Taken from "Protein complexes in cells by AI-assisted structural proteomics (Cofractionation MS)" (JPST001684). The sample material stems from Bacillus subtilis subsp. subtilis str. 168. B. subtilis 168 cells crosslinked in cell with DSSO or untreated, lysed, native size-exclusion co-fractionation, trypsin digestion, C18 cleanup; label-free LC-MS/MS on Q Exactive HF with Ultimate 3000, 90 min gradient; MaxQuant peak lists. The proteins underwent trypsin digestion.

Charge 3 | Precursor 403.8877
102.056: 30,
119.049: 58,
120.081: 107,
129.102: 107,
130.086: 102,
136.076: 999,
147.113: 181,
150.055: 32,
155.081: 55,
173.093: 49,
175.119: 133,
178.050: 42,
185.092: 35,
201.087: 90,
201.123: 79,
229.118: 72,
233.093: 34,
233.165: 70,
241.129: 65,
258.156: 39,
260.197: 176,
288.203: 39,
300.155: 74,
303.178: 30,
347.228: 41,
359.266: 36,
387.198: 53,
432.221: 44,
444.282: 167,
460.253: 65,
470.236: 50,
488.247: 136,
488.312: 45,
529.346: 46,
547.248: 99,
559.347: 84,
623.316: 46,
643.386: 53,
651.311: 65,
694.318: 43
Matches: not identified
Measured neutral mass: 1208.641 Da